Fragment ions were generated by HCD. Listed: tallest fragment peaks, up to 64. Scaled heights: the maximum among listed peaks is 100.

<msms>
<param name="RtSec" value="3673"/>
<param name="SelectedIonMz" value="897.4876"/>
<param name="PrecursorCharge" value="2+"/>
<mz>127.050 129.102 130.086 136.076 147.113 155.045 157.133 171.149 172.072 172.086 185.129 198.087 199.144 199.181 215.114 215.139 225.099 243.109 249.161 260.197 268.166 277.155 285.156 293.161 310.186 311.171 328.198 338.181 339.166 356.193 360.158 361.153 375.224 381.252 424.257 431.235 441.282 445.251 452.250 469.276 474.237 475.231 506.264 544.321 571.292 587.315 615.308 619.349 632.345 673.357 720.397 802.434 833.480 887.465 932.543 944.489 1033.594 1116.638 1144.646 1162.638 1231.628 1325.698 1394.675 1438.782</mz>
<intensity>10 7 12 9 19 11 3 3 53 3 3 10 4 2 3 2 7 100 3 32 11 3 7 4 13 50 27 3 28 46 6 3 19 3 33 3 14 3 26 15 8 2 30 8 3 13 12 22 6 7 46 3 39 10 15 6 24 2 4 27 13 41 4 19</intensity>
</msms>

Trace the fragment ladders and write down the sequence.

The 2+ precursor ion, m/z 897.4876, has neutral mass 1792.961 Da.

Starting from water plus a proton (19.018), the y series reads from the C-terminus:
y1 147.113: +128.095 = K
y2 260.197: +113.084 = L/I
y3 375.224: +115.027 = D
y4 506.264: +131.040 = M
y5 619.349: +113.085 = L/I
y6 720.397: +101.048 = T
y7 833.480: +113.083 = L/I
y8 932.543: +99.063 = V
y9 1033.594: +101.051 = T
y10 1162.638: +129.044 = E
y11 1325.698: +163.060 = Y
y12 1438.782: +113.084 = L/I
From the last y ion up to MH+: 355.19 = an unresolved gap

b ions, from the N-terminus, starting at a proton (1.007):
b2 172.072: +171.065 = possibly G + N
b3 243.109: +71.037 = A
b4 356.193: +113.084 = L/I
b5 469.276: +113.083 = L/I
b6 632.345: +163.069 = Y

Result: <171.065>ALLYETVLTLMDLK, incomplete where a mass is shown. Read L as L or I.

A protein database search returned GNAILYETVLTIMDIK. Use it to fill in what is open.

Gap 171.065 -> GN (171.064)
Total: 1792.964 Da calculated, 1792.961 Da from the precursor.

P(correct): 98%
Annotation: 243.109 b3+; 172.072 b2+; 720.397 y6+; 356.193 b4+; 1325.698 y11+; 833.480 y7+; 260.197 y2+; 506.264 y4+; 339.166 b4-NH3+; 1162.638 y10+; 328.198 a4+; 452.250 b5-NH3+; 1033.594 y9+; 619.349 y5+; 1438.782 y12+; 375.224 y3+; 147.113 y1+; 932.543 y8+; 469.276 b5+; 441.282 a5+; 615.308 b6-NH3+; 130.086 y1-NH3+; 155.045 b2-NH3+; 136.076 immonium Y; 129.102 y1-H2O+; 225.099 b3-H2O+; 632.345 b6+; 360.158 internal-IMD; 215.114 a3+; 185.129 internal-AI; 277.155 internal-LY; 157.133 internal-AI-CO; 338.181 b4-H2O+; 249.161 internal-LY-CO; 215.139 internal-LT
Probable second peptide in the scan: VVSIYGSSIDVELQQR (2+), giving 199.144 b2+; 431.235 y3+; 544.321 y4+; 887.465 y7+; 1231.628 y11+